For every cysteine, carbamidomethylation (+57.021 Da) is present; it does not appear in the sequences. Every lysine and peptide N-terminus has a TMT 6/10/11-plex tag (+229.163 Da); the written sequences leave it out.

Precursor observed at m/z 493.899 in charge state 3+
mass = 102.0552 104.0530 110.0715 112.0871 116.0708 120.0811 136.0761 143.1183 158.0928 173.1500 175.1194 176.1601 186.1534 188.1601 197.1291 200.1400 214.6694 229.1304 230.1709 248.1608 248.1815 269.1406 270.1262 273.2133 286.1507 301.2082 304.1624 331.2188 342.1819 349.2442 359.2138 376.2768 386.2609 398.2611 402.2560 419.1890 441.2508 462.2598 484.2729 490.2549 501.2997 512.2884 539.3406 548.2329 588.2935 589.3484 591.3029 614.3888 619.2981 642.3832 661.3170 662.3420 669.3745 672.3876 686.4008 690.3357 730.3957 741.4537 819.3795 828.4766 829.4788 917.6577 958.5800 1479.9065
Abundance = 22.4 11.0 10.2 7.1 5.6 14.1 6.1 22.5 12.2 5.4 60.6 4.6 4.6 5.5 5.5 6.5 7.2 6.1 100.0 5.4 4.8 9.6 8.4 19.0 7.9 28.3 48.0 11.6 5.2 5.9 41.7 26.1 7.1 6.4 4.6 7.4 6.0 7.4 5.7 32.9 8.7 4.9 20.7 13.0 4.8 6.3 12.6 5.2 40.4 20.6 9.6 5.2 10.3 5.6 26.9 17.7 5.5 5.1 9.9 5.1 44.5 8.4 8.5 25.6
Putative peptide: EMEAELEDER - 99%
Modified residues: only the fixed ones
Explained intensity: 51%
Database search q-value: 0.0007
From protein: Myosin-9 (MYH9, P35579)
Neutral mass: 1478.675 Da
Annotated peaks:
102.0552  imm(E)
104.0530  imm(M)
112.0871  imm(R-NH3)
158.0928  y1-NH3
175.1194  y1
230.1709  whole tag
286.1507  y2-H2O
304.1624  y2
331.2188  a1
359.2138  b1
419.1890  y3
462.2598  a2
490.2549  b2
548.2329  y4
591.3029  a3
619.2981  b3
661.3170  y5
662.3420  a4
690.3357  b4
819.3795  b5

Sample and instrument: Source organism: Homo sapiens. The protein sample was treated with trypsin for digestion. Acquired on Q Exactive HF-X. The software merged each recognised isotope cluster into one peak at charge 1.